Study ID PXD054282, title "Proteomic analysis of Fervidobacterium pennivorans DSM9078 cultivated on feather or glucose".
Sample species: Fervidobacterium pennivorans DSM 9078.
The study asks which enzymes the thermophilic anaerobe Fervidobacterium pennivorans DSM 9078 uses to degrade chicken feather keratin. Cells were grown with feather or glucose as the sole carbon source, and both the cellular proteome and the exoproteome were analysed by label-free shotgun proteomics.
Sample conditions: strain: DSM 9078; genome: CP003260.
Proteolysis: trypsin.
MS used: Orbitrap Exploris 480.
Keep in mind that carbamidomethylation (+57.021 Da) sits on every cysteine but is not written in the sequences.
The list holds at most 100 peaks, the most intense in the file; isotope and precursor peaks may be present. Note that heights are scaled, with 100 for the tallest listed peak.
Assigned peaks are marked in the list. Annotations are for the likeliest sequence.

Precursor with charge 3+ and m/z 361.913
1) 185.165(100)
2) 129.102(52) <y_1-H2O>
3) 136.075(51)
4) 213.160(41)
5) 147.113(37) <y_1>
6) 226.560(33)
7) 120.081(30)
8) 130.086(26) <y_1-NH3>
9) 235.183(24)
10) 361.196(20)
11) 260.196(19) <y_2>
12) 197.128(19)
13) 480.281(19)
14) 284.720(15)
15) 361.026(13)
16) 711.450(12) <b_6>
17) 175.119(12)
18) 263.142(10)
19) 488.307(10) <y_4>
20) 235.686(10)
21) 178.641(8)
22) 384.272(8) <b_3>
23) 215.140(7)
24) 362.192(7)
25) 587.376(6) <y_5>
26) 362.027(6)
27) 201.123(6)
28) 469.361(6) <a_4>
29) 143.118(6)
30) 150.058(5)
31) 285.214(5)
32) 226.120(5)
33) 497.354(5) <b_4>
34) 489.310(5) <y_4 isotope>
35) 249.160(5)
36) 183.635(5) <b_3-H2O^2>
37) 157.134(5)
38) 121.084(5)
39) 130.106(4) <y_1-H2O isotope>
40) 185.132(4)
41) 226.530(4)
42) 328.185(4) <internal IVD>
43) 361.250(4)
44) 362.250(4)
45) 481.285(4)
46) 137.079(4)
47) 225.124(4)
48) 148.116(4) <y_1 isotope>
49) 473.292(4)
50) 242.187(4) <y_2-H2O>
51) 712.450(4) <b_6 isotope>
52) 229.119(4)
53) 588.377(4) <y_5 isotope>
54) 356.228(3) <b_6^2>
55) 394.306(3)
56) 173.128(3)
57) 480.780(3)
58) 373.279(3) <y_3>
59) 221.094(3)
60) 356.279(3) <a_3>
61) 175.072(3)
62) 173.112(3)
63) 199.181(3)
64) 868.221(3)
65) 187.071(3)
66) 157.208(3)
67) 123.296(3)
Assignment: RKVIVDILK
Estimated confidence: 99%
Not ruled out: none
Mods: none; Molecular formula: C50H94N14O12; Monoisotopic mass: 1082.7176 Da; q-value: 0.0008; Protein: Zc3h12a-like Ribonuclease domain protein (Ferpe_0600, H9UB37); Taxon: Fervidobacterium pennivorans; Neutral mass: 1082.717 Da